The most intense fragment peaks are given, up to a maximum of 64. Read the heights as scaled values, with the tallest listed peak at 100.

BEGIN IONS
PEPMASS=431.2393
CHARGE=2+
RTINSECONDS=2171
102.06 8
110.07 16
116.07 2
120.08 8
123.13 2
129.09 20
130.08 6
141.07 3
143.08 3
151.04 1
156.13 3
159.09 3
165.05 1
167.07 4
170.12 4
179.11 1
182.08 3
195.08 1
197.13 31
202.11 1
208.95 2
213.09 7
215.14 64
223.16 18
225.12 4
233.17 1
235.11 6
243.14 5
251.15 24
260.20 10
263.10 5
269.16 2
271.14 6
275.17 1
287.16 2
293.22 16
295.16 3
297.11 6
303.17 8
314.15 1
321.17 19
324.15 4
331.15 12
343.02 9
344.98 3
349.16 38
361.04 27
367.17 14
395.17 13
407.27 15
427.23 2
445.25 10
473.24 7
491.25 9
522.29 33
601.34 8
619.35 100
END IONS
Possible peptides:
1. EIPDFLK - 0.40
2. ELPDFIK - 0.40
3. something unlisted - 0.20
Neutral mass: 860.464 Da
Marked peaks for the first candidate:
260.20	y2
407.27	y3
522.29	y4
619.35	y5
243.14	b2
601.34	y5-H2O
225.12	b2-H2O
215.14	a2
473.24	internal IPDF
120.08	imm(F)

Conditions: The proteins were cleaved with trypsin.